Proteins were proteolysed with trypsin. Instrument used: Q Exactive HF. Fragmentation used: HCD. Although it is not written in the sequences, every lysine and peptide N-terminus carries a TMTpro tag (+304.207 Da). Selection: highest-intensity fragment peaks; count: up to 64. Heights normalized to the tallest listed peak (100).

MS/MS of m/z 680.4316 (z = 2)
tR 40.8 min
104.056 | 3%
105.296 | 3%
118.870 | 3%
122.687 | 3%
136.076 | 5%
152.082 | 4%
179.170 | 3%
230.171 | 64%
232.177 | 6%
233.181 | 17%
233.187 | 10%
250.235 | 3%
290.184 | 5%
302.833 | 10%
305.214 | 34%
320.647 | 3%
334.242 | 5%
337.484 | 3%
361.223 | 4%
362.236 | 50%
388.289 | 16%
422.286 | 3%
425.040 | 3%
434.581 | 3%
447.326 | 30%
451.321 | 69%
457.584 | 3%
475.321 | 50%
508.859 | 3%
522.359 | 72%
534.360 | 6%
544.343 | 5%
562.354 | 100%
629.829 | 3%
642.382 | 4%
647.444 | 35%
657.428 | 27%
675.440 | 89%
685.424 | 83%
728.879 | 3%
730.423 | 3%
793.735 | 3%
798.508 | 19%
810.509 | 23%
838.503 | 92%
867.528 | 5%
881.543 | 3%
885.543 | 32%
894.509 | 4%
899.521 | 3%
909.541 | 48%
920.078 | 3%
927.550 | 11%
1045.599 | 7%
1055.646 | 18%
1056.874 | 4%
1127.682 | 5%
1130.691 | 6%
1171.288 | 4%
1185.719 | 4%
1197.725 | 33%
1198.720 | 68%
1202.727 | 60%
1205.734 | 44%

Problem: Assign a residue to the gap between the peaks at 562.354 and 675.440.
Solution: Peak-to-peak difference 113.086; matches leucine or isoleucine (L/I), residue mass 113.084.

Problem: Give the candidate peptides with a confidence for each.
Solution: {"GLSLYAK": "near certain, 99%"}

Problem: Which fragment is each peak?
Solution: 136.076 is Imm-Y | 305.214 is tag ion | 334.242 is a1 | 362.236 is b1 | 447.326 is a2 | 451.321 is y1 | 475.321 is b2 | 522.359 is y2 | 534.360 is a3 | 544.343 is b3-H2O | 562.354 is b3 | 647.444 is a4 | 657.428 is b4-H2O | 675.440 is b4 | 685.424 is y3 | 798.508 is y4 | 810.509 is a5 | 838.503 is b5 | 867.528 is y5-H2O | 881.543 is a6 | 885.543 is y5 | 909.541 is b6